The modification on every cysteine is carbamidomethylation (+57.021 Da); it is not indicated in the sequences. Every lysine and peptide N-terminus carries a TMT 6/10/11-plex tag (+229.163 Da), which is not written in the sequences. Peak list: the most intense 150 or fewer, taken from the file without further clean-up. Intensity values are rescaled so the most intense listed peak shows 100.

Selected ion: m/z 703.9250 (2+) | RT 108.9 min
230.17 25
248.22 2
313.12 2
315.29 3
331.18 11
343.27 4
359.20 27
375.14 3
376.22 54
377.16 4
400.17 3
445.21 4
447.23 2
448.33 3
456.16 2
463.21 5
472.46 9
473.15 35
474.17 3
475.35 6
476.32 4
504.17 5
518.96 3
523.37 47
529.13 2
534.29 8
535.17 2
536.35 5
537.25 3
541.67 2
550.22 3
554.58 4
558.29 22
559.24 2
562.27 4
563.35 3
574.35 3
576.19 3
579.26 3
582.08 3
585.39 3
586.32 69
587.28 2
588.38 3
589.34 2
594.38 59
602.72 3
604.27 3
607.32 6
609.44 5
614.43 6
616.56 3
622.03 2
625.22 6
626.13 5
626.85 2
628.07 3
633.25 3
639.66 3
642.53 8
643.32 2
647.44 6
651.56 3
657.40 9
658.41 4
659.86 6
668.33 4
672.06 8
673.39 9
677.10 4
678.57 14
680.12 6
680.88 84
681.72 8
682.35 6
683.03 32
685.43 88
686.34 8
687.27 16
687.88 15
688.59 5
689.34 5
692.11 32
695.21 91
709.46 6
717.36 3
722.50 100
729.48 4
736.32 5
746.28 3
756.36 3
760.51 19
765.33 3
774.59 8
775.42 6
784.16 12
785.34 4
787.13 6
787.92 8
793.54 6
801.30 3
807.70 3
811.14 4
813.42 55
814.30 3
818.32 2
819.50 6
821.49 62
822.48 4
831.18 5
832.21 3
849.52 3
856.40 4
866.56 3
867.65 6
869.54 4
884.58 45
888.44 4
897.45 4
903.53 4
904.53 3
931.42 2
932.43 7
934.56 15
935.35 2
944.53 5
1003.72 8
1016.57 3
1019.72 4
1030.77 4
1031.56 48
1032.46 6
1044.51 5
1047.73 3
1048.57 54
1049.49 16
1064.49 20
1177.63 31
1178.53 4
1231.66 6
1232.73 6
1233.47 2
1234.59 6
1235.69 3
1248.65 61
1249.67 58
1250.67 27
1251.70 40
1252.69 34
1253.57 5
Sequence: ENLVQAFK
Confidence in the match: 0.99
Mods: only the fixed ones
Chemical formula: C59[13C]8H109N13[15N]2O17
Bond coverage: 7 of 7
Organism: Homo sapiens
Precursor neutral mass: 1405.835 Da
Residues whose order the peaks leave open: none
Fragment ions:
a1: 331.18
b1: 359.20
y1: 376.22
y1 isotope: 377.16
a2: 445.21
b2-NH3: 456.16
b2: 473.15
b2 isotope: 474.17
y2: 523.37
a3: 558.29
b3: 586.32
b3 isotope: 587.28
y3: 594.38
a4: 657.40
b4-NH3: 668.33
b4: 685.43
b4 isotope: 686.34
precursor-H2O^2+: 695.21
y4: 722.50
b5: 813.42
b5 isotope: 814.30
y5: 821.49
y5 isotope: 822.48
b6-H2O: 866.56
b6: 884.58
y6: 934.56
b7: 1031.56
b7 isotope: 1032.46
y7: 1048.57
y7 isotope: 1049.49

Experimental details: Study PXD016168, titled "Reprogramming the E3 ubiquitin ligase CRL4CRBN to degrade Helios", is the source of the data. Organism of origin: Homo sapiens. Sample conditions: run type: fraction series; strain: Jurkat; material: cells; health: T-cell acute lymphoblastic leukemia cell line; time: 4 hours; tmt channels: vehicle (DMSO) x3, ALV1 1 µM, ALV2 1 µM; fraction: 2. Digest: trypsin. These are CID spectra acquired on Orbitrap Fusion Lumos. Fragment m/z values are accurate only to about 0.5.